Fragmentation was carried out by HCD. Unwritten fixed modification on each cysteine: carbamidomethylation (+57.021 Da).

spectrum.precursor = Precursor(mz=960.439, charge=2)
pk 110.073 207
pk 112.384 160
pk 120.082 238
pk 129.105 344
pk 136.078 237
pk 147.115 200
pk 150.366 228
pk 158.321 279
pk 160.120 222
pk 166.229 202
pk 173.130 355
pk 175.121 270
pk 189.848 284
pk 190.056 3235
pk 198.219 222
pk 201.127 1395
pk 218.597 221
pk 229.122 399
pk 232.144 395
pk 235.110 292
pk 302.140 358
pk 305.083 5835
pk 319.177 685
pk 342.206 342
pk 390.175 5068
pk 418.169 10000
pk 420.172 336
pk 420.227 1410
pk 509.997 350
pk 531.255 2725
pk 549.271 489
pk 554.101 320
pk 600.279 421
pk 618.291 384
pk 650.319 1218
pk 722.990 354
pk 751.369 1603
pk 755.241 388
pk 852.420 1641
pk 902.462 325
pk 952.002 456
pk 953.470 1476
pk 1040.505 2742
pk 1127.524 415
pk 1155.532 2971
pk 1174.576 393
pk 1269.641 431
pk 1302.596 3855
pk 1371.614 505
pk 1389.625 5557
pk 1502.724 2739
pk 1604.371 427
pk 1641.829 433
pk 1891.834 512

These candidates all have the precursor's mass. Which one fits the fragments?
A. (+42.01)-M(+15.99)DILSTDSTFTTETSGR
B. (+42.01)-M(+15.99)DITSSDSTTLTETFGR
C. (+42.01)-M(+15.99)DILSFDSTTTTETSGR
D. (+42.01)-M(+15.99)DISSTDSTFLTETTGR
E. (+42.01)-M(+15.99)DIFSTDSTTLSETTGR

(+42.01)-M(+15.99)DILSFDSTTTTETSGR (C).

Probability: 0.99
Peak annotations: 418.169 -> b3 | 305.083 -> b2 | 1389.625 -> y13 | 390.175 -> a3 | 1302.596 -> y12 | 190.056 -> b1 | 1155.532 -> y11 | 1040.505 -> y10 | 1502.724 -> y14 | 531.255 -> b4 | 852.420 -> y8 | 751.369 -> y7 | 953.470 -> y9 | 420.227 -> y4 | 201.127 -> int(LS) | 650.319 -> y6 | 319.177 -> y3 | 1371.614 -> b12 | 549.271 -> y5 | 600.279 -> b5-H2O | 229.122 -> int(DI) | 232.144 -> y2 | 618.291 -> b5 | 173.130 -> int(LS-CO) | 342.206 -> int(DIL) | 235.110 -> int(SF) | 175.121 -> y1 | 120.082 -> immonium F